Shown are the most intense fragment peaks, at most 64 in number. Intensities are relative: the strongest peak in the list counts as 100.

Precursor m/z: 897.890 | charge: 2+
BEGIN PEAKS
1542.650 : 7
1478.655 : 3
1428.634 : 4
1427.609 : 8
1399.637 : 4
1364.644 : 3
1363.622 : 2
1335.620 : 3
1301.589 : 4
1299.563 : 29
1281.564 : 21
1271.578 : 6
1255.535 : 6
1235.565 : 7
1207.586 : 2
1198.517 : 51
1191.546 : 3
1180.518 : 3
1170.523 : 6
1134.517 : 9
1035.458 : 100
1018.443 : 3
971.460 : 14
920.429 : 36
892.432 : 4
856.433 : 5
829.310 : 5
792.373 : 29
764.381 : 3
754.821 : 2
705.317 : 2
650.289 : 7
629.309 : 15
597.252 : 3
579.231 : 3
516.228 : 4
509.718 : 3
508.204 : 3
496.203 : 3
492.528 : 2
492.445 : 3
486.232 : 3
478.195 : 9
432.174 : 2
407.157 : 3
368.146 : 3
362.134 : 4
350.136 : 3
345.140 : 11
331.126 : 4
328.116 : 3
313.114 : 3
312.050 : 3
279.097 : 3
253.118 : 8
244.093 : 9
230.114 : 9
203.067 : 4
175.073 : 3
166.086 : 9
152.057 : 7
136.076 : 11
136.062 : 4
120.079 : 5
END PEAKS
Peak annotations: 166.086 y1 | 253.118 y2 | 368.146 y3 | 496.203 y4 | 597.252 y5 | 516.228 b4 | 629.309 b5 | 792.373 b6 | 920.429 b7 | 1035.458 b8 | 1198.517 b9 | 1299.563 b10 | 650.289 b10++ | 1427.609 b11 | 1542.650 b12 | 350.136 y3-H2O | 478.195 y4-H2O | 856.433 b7-CH4SO | 971.460 b8-CH4SO | 1018.443 b8-NH3 | 509.718 b8-NH3++ | 1134.517 b9-CH4SO | 1180.518 b9-H2O | 1235.565 b10-CH4SO | 1281.564 b10-H2O | 1363.622 b11-CH4SO | 705.317 b11-H2O++ | 1478.655 b12-CH4SO | 764.381 a6 | 892.432 a7 | 1170.523 a9 | 1271.578 a10 | 1399.637 a11 | 175.073 internal-DS-CO | 203.067 internal-DS | 230.114 internal-TQ | 244.093 internal-QD | 279.097 internal-DY | 313.114 internal-QDS-H2O | 331.126 internal-QDS | 345.140 internal-TQD | 407.157 internal-YQD | 432.174 internal-TQDS | 508.204 internal-QDYT | 120.079 immonium F | 136.076 immonium Y
Rank 1: M(ox)PRDIYQDYTQDSF
Estimated confidence: very high, 99%
Mods: oxidation on M1
Formula: C78H111N19O28S
Share of listed intensity explained: 88%
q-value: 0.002
Protein match: NF-kappa-B-repressing factor (NKRF, O15226)
Residues: 92-105
Taxon: Homo sapiens
Precursor neutral mass: 1793.765 Da

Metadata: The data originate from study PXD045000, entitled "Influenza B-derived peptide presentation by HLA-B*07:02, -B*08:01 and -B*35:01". Sample origin: Homo sapiens. The peptides went into the measurement without being digested by a protease. The experiment used Q Exactive as its mass spectrometer.